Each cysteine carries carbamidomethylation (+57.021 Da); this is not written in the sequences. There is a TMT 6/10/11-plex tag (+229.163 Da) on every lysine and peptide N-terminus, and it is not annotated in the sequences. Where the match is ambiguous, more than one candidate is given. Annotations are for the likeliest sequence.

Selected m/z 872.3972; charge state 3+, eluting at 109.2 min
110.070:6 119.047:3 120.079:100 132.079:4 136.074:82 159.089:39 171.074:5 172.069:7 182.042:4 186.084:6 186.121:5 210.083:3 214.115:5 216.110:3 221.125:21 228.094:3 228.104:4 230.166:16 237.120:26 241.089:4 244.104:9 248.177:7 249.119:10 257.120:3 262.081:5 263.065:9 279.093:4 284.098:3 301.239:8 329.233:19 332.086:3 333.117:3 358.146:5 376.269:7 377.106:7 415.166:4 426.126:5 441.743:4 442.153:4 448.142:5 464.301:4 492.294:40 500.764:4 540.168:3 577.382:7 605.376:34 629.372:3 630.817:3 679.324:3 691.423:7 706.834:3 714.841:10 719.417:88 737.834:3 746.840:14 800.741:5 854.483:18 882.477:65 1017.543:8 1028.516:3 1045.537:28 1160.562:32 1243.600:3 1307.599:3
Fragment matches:
237.120	y2 +FA
329.233	b1 +V
492.294	b2 +Y
605.376	b3 +I
719.417	b4 +N
882.477	b5 +Y
1045.537	b6 +Y
1160.562	b7 +D
1307.599	b8 +M(+15.99)
1028.516	b6-NH3
1243.600	b8-CH4SO
301.239	a1
464.301	a2
577.382	a3
691.423	a4
854.483	a5
1017.543	a6
172.069	internal NG
186.084	internal NA
186.121	internal NV-CO
214.115	internal NV
216.110	internal GW-CO
221.125	internal TF-CO
244.104	internal GW
249.119	internal TF
257.120	internal NAA
262.081	internal M(+15.99)N
263.065	internal DM(+15.99)
279.093	internal YD
333.117	internal M(+15.99)NA
358.146	internal GWN
377.106	internal DM(+15.99)N
415.166	internal GWNG
426.126	internal YDM(+15.99)
442.153	internal YYD
448.142	internal DM(+15.99)NA
540.168	internal YDM(+15.99)N
120.079	imm F
136.074	imm Y
159.089	imm W
230.166	tag ion
ID: VYINYYDM(+15.99)NAANVGWNGSTFA (high, 90%)
Calculated monoisotopic mass: 2614.2001 Da | Mass error: -11.6 ppm | Cleavages seen: 9 of 20 | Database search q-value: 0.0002 | Protein: Macrophage migration inhibitory factor (Mif, P34884) | Residues: 95-115 | Neutral mass: 2614.170 Da

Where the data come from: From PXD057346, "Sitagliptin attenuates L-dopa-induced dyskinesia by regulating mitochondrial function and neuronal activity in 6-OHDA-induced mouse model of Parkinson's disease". The sample derives from Mus musculus. The sample: run type: fraction series; material: striatum; mixed conditions: vehicle + L-dopa and sitagliptin + L-dopa; fraction: fraction 11. Enzyme used for proteolysis: trypsin. The mass spectrometer used was Orbitrap Exploris 240, with HCD as the fragmentation method.